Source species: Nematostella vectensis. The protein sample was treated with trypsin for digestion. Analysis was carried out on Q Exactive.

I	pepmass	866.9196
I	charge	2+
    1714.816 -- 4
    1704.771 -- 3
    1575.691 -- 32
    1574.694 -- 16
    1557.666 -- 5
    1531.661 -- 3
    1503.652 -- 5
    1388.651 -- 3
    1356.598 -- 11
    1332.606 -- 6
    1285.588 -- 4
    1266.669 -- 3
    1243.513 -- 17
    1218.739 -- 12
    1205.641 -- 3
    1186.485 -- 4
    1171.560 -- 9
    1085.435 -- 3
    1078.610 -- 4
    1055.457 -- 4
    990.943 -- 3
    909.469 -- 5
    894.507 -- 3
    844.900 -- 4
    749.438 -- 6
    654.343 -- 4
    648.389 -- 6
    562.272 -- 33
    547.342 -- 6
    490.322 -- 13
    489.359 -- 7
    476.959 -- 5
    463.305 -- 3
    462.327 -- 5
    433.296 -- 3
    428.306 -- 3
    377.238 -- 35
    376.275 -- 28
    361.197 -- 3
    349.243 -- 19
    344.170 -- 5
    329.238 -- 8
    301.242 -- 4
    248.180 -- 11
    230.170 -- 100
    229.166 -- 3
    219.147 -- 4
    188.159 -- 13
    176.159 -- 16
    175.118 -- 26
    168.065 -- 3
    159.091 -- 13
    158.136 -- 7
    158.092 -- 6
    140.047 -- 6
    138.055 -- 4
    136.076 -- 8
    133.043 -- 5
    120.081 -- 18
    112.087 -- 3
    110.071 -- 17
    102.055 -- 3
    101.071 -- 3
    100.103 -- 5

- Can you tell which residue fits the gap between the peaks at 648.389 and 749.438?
  They sit 101.049 apart, and that matches threonine (T) (residue mass 101.048).

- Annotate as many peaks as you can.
  m/z 230.170: whole tag
m/z 377.238: b1
m/z 562.272: y4
m/z 175.118: y1
m/z 349.243: a1
m/z 120.081: imm. F
m/z 1243.513: y10
m/z 159.091: imm. W
m/z 490.322: b2
m/z 1356.598: y11
m/z 1171.560: b8
m/z 158.092: y1-NH3
m/z 749.438: b5
m/z 547.342: b3
m/z 648.389: b4
m/z 133.043: imm. C(cam)
m/z 909.469: b6
m/z 462.327: a2
m/z 344.170: y2-NH3
m/z 1186.485: y9
m/z 112.087: imm. R-NH3
m/z 361.197: y2
m/z 1085.435: y8

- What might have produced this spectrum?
  [+229.1629]-FLGTTC[+57.0215]FDNSWR (confident)

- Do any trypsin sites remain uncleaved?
  No missed cleavages.

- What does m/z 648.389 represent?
  The annotation at m/z 648.389 is b4, which stands for the first 4 residues (FLGT), charge 1+.